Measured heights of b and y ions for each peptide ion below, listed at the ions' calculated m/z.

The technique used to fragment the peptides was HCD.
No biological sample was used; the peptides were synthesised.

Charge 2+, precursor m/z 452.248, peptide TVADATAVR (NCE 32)
703.373 / 1.000 <y7>
517.309 / 0.355 <y5>
201.123 / 0.211 <b2>
632.336 / 0.211 <y6>
175.119 / 0.087 <y1>
446.272 / 0.065 <y4>
345.224 / 0.029 <y3>
802.442 / 0.024 <y8>
272.160 / 0.018 <b3>
274.187 / 0.012 <y2>
458.225 / 0.006 <b5>

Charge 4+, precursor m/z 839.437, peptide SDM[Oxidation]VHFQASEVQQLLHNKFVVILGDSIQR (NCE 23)
675.342 / 1.000 <y6>
788.426 / 0.469 <y7>
856.441 / 0.420 <b22+++>
894.135 / 0.342 <b23+++>
818.746 / 0.264 <b21+++>
901.510 / 0.230 <y8>
618.321 / 0.143 <y5>
785.723 / 0.136 <b20+++>
1000.579 / 0.105 <y9>
503.294 / 0.085 <y4>
752.700 / 0.085 <b19+++>
175.119 / 0.067 <y1>
808.872 / 0.066 <b14++>
752.330 / 0.063 <b13++>
933.944 / 0.044 <b16++>
1099.647 / 0.039 <y10>
451.259 / 0.038 <y8++>
1178.081 / 0.035 <b20++>
574.737 / 0.033 <b10++>
913.143 / 0.031 <b24+++>
303.178 / 0.030 <y2>
500.793 / 0.027 <y9++>
394.717 / 0.025 <y7++>
416.262 / 0.024 <y3>
688.301 / 0.022 <b12++>
624.272 / 0.020 <b11++>
586.229 / 0.019 <b5>
350.102 / 0.014 <b3>

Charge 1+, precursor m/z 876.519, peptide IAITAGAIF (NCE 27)
598.356 / 1.000 <b7>
527.319 / 0.232 <b6>
711.440 / 0.200 <b8>
470.297 / 0.119 <b5>
399.260 / 0.101 <b4>
298.213 / 0.072 <b3>
579.314 / 0.068 <y6>
185.128 / 0.061 <b2>
279.170 / 0.058 <y2>
692.398 / 0.028 <y7>
166.086 / 0.011 <y1>

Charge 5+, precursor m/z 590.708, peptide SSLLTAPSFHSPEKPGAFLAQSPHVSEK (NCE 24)
613.314 / 1.000 <b12++>
793.069 / 0.667 <y22+++>
288.155 / 0.610 <b3>
175.071 / 0.360 <b2>
401.239 / 0.267 <b4>
850.431 / 0.248 <y24+++>
489.925 / 0.215 <y14+++>
816.748 / 0.205 <y23+++>
734.383 / 0.146 <y14++>
696.367 / 0.094 <y6>
636.999 / 0.091 <y18+++>
348.687 / 0.087 <y6++>
685.857 / 0.073 <y13++>
147.113 / 0.071 <y1>
682.685 / 0.066 <y19+++>
502.287 / 0.065 <b5>
607.988 / 0.064 <y17+++>
456.233 / 0.060 <y8++>
911.458 / 0.059 <y8>
784.406 / 0.057 <b23+++>
783.400 / 0.055 <y7>
491.751 / 0.048 <y9++>
363.187 / 0.048 <y3>
548.293 / 0.042 <y10++>
657.346 / 0.040 <y12++>
760.718 / 0.031 <y21+++>
982.495 / 0.030 <y9>
462.256 / 0.024 <y4>
599.315 / 0.023 <y5>
621.828 / 0.022 <y11++>
618.984 / 0.019 <b18+++>
392.203 / 0.018 <y7++>
546.282 / 0.018 <b16+++>
300.161 / 0.015 <y5++>

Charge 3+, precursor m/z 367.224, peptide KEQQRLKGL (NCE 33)
132.102 / 1.000 <y1>
783.447 / 0.904 <b6>
714.462 / 0.802 <y6>
189.123 / 0.800 <y2>
486.285 / 0.667 <y8++>
317.218 / 0.515 <y3>
586.404 / 0.387 <y5>
392.227 / 0.290 <b6++>
421.764 / 0.242 <y7++>
456.275 / 0.156 <b7++>
335.685 / 0.154 <b5++>
430.302 / 0.125 <y4>
842.521 / 0.122 <y7>
514.262 / 0.115 <b4>
484.785 / 0.103 <b8++>
357.735 / 0.098 <y6++>
258.145 / 0.072 <b2>
386.203 / 0.056 <b3>
670.363 / 0.042 <b5>
293.705 / 0.033 <y5++>

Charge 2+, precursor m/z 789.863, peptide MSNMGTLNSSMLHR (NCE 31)
1115.563 / 1.000 <y10>
844.409 / 0.621 <y7>
957.493 / 0.492 <y8>
333.123 / 0.446 <b3>
730.366 / 0.303 <y6>
1058.541 / 0.301 <y9>
175.119 / 0.231 <y1>
1246.603 / 0.224 <y11>
312.178 / 0.198 <y2>
643.334 / 0.164 <y5>
425.262 / 0.102 <y3>
556.302 / 0.087 <y4>
219.080 / 0.085 <b2>
1360.646 / 0.072 <y12>
558.285 / 0.071 <y10++>
724.343 / 0.070 <y13++>
623.805 / 0.069 <y11++>
680.827 / 0.063 <y12++>
464.163 / 0.043 <b4>
1447.678 / 0.030 <y13>
622.232 / 0.025 <b6>
521.185 / 0.021 <b5>
1404.607 / 0.020 <b13>
479.250 / 0.020 <y8++>
529.774 / 0.013 <y9++>
735.316 / 0.011 <b7>
936.391 / 0.011 <b9>

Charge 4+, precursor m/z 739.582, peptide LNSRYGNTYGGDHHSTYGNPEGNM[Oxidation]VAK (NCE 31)
431.210 / 1.000 <y8++>
1047.954 / 0.552 <b19++>
861.413 / 0.477 <y8>
635.318 / 0.395 <y6>
990.933 / 0.211 <b18++>
764.361 / 0.203 <y7>
906.443 / 0.161 <b8>
698.972 / 0.156 <b19+++>
683.962 / 0.115 <y19+++>
880.890 / 0.114 <b16++>
731.323 / 0.114 <b20+++>
786.851 / 0.095 <b14++>
830.367 / 0.089 <b15++>
1025.440 / 0.089 <y19++>
1298.576 / 0.084 <b12>
805.395 / 0.082 <b7>
943.908 / 0.081 <y18++>
218.150 / 0.066 <y2>
453.725 / 0.059 <b8++>
962.422 / 0.058 <b17++>
147.113 / 0.053 <y1>
660.958 / 0.050 <b18+++>
228.134 / 0.048 <b2>
718.321 / 0.046 <b13++>
1069.506 / 0.043 <b9>
1435.635 / 0.040 <b13>
831.359 / 0.039 <b23+++>
578.297 / 0.031 <y5>
1032.478 / 0.030 <y10>
471.267 / 0.023 <b4>
587.596 / 0.022 <b16+++>
793.344 / 0.021 <b22+++>
774.337 / 0.021 <b21+++>
553.913 / 0.021 <b15+++>
691.352 / 0.020 <b6>
641.951 / 0.020 <b17+++>
913.393 / 0.019 <b25+++>
948.079 / 0.018 <y26+++>
464.254 / 0.018 <y4>
317.218 / 0.017 <y3>
535.257 / 0.017 <b9++>
598.274 / 0.016 <y11++>
403.201 / 0.011 <b7++>

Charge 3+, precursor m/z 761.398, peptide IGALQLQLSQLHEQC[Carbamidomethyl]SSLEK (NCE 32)
242.150 / 1.000 <b3>
900.451 / 0.402 <y15++>
171.113 / 0.372 <b2>
723.334 / 0.292 <y6>
723.338 / 0.292 <y12++>
779.880 / 0.230 <y13++>
1117.494 / 0.208 <y9>
964.481 / 0.158 <y16++>
355.234 / 0.156 <b4>
843.909 / 0.148 <y14++>
483.293 / 0.146 <b5>
980.435 / 0.144 <y8>
147.113 / 0.102 <y1>
1085.052 / 0.100 <y19++>
1445.669 / 0.092 <y12>
276.155 / 0.091 <y2>
1230.578 / 0.085 <y10>
559.251 / 0.079 <y9++>
851.393 / 0.078 <y7>
1021.023 / 0.074 <y17++>
1558.753 / 0.056 <y13>
476.271 / 0.055 <y4>
563.304 / 0.052 <y5>
615.793 / 0.046 <y10++>
389.239 / 0.042 <y3>
596.377 / 0.040 <b6>
679.822 / 0.032 <y11++>
1358.637 / 0.029 <y11>
1056.541 / 0.023 <y18++>
1068.541 / 0.020 <b19++>
1686.812 / 0.015 <y14>
1004.020 / 0.012 <b18++>
1052.610 / 0.011 <b10>
1799.896 / 0.007 <y15>
924.551 / 0.004 <b9>

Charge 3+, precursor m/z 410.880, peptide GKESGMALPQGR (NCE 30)
457.252 / 1.000 <y4>
229.130 / 0.250 <y4++>
661.297 / 0.229 <b7>
360.199 / 0.114 <y3>
590.260 / 0.065 <b6>
232.140 / 0.047 <y2>
175.119 / 0.042 <y1>
570.336 / 0.036 <y5>
641.373 / 0.032 <y6>
186.124 / 0.027 <b2>
459.220 / 0.017 <b5>
315.166 / 0.015 <b3>
774.381 / 0.014 <b8>
402.198 / 0.012 <b4>
285.672 / 0.007 <y5++>
331.152 / 0.003 <b7++>